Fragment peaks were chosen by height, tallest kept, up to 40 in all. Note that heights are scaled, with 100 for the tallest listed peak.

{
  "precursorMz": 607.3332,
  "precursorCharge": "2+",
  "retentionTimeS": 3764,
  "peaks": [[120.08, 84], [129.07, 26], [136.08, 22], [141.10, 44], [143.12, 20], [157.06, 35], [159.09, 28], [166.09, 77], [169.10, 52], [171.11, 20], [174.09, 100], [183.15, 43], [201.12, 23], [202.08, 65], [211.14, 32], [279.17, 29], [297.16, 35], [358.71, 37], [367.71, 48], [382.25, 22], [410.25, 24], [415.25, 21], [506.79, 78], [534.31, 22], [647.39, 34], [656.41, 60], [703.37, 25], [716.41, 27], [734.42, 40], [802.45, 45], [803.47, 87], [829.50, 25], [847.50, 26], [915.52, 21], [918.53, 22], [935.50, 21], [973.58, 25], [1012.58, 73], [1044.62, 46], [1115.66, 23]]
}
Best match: NSPLVSHLSLF
Estimated probability: 99%
Mods: none
Theoretical neutral mass: 1212.6503 Da
Explained intensity: 41%
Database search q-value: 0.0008
Protein: Malate dehydrogenase (F2P81_001675, A0A2U9AZG3)
Protein positions: 45-55
Taxon: Scophthalmus maximus
Measured neutral mass: 1212.652 Da
Termini: one end was not made by the enzyme
Marked peaks: 120.08 -> Imm-F; 166.09 -> y1+; 174.09 -> a2+; 202.08 -> b2+; 279.17 -> y2+; 506.79 -> y9++; 534.31 -> internal-PLVSH; 647.39 -> internal-PLVSHL; 703.37 -> y6+; 802.45 -> y7+; 935.50 -> b9+; 1012.58 -> y9+

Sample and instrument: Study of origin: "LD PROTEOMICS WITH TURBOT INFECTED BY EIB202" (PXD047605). The sample was prepared from Scophthalmus maximus. Proteins were cut into peptides with trypsin. Acquisition details: instrument Q Exactive HF, fragmentation HCD.